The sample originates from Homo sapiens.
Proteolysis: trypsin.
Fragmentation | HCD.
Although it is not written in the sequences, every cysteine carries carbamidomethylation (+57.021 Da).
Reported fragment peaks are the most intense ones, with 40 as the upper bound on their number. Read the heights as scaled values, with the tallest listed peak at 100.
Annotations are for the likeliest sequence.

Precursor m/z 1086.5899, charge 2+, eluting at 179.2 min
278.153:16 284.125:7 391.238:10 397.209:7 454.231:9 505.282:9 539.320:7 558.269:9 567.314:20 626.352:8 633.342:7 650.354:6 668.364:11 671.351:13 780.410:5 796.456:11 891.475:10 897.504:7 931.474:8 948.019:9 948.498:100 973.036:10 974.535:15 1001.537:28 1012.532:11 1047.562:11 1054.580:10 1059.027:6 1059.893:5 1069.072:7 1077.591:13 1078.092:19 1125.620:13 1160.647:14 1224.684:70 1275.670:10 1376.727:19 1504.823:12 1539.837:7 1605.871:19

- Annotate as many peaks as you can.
  y2 +MK at 278.15, y3 +L at 391.24, y4 +N at 505.28, y5 +Q at 633.34, y6 +F at 780.41, y8 +PA at 948.50, y9 +V at 1047.56, y10 +L at 1160.65, y11 +D at 1275.67, y12 +T at 1376.73, y13 +K at 1504.82, y14 +T at 1605.87, y17^2 +PEI at 973.04, y18^2 +G at 1001.54, b5 at 454.23, b6 +I at 567.31, b7 +T at 668.36, b8 +K at 796.46, b9 +T at 897.50, b10 +D at 1012.53, b11 +L at 1125.62, b12 +V at 1224.68, b15 +PAF at 1539.84, b17^2 +QN at 891.48, b18^2 +L at 948.02, y8-NH3 at 931.47, b7-H2O at 650.35, a6 at 539.32, parent-H2O^2 at 1077.59, parent-NH3^2 at 1078.09, GPE internal at 284.13, GPEI internal at 397.21, PAFQN internal at 558.27, PAFQNL internal at 671.35

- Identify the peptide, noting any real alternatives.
  1. AVGPEITKTDLVPAFQNLMK (prob. 99%)